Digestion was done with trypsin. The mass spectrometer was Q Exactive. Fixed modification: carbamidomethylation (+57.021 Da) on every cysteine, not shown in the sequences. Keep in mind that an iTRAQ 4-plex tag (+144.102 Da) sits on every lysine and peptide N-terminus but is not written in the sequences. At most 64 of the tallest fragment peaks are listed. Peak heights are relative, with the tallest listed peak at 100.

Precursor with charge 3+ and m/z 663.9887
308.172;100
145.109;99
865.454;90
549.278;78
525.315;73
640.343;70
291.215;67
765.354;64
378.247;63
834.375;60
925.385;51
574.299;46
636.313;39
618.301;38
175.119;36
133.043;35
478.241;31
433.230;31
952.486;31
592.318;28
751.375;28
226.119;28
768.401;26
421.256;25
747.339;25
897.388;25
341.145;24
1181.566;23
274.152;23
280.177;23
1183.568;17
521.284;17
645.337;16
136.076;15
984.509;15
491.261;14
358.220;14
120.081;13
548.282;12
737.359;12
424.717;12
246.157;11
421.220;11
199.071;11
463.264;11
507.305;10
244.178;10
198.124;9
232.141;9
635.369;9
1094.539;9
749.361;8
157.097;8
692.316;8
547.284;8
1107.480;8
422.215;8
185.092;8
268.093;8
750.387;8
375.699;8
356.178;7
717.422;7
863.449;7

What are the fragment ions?
145.11 [whole tag], 865.45 [y6], 549.28 [b4], 525.32 [y3], 640.34 [y4], 291.22 [y1], 765.35 [b6], 378.25 [y2], 925.39 [b7], 636.31 [b5], 618.30 [b5-H2O], 133.04 [immonium C(cam)], 478.24 [b3], 433.23 [y6++], 952.49 [y7], 751.38 [y5-NH3], 226.12 [internal-PQ], 768.40 [y5], 747.34 [b6-H2O], 897.39 [a7], 341.15 [internal-PQD], 274.15 [b1], 521.28 [a4], 120.08 [immonium F], 737.36 [a6], 424.72 [y6-NH3++], 246.16 [a1], 421.22 [b2], 507.31 [y3-H2O], 198.12 [internal-PQ-CO], 157.10 [internal-SP-CO], 1107.48 [b9-H2O], 185.09 [internal-SP], 750.39 [y5-H2O], 375.70 [y5-H2O++]

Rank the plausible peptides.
{"EFGASECISPQDFSK": "high"}